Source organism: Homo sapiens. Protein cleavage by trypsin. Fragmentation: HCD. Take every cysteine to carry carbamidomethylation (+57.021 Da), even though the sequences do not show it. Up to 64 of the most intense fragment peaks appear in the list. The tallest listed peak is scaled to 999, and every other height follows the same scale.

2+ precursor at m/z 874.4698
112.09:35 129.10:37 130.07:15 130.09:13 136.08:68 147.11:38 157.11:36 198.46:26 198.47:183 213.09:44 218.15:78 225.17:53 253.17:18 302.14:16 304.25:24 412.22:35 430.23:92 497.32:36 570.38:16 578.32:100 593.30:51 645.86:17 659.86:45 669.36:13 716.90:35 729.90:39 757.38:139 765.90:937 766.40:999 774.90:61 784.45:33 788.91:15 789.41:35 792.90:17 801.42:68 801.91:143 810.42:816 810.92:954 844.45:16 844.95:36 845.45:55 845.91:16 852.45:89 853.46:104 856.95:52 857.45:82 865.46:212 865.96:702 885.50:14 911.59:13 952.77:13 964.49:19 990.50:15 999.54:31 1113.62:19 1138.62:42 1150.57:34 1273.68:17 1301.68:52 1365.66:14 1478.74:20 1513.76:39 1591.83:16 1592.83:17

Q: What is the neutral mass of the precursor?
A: Neutral mass: 1746.925 Da; formula: (m/z − 1.00728) × 2.

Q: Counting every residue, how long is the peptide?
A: The peptide has 14 residues.

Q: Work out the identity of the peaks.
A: 147.11: y1 +K; 218.15: y2 +A; 430.23: y4 +PD; 593.30: y5 +Y; 964.49: y8 +TNR; 1150.57: y9 +W; 1365.66: y11 +NT; 1478.74: y12 +L; 1591.83: y13 +L; 497.32: b4; 784.45: b6 +TW; 885.50: b7 +T; 999.54: b8 +N; 578.32: b9++ +R; 659.86: b10++ +Y; 765.90: b12++ +PD; 801.42: b13++ +A; 129.10: y1-H2O; 130.09: y1-NH3; 412.22: y4-H2O; 253.17: b2-NH3; 1138.62: b9-NH3; 1301.68: b10-NH3; 1513.76: b12-NH3; 757.38: b12-NH3++; 792.90: b13-NH3++; 865.46: precursor-H2O++; 865.96: precursor-NH3++; 213.09: PD internal; 112.09: imm R-NH3; 136.08: imm Y; 766.40: b12++ isotope; 1592.83: y13 isotope

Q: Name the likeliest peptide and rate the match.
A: RLLNTWTNRYPDAK (99%)

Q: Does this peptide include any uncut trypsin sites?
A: The chain stayed uncut after R1 and R9, which makes 2.

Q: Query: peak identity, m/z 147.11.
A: m/z 147.11, ion y1, the last residue (K), charge 1+.